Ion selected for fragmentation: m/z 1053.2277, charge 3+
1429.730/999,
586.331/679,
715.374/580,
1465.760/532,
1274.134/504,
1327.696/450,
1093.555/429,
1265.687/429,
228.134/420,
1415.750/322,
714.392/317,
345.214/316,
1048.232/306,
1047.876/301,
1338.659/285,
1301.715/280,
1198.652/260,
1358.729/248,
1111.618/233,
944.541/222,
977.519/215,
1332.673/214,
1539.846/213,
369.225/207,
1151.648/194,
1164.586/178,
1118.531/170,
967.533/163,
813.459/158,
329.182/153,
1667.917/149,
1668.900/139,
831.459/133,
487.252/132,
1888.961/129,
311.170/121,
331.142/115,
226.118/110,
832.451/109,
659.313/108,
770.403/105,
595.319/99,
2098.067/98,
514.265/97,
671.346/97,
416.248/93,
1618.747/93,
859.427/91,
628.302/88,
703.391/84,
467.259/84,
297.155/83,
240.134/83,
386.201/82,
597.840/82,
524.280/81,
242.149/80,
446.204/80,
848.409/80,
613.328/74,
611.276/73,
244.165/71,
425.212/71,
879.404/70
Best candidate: NITNNADIQQINRPSNVAHILQSLSAPTK [fairly high]
Formula: C134H225N43O45
Monoisotopic mass: 3156.6640 Da
Mass error: -0.9 ppm
Cleavages seen: 10 of 28
From protein: PAX-interacting protein 1 (Paxip1, Q6NZQ4)
Species: Mus musculus
Interpreted peaks:
228.134 b2
311.170 b3-H2O
329.182 b3
345.214 y3
416.248 y4
425.212 b4-H2O
597.840 y11++
611.276 b6-NH3
628.302 b6
703.391 y7
813.459 y8-H2O
831.459 y8
944.541 y9
977.519 y27+++
1151.648 y21++
1265.687 y23++
1465.760 y27++
Probable co-eluting peptide: VGGASLGAPAAFGQSPFSQPPAAPHQNTFPPR (3+, m/z 1053.86): y3 369.225, b8 613.328, y9 1093.555, y10 1164.586, y12 1332.673, y13 1429.730

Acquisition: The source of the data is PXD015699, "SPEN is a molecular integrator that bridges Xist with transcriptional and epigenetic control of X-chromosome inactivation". The sample analysed here came from Mus musculus. Peptides were produced with trypsin as the protease. Which instrument and fragmentation? Q Exactive HF-X and HCD.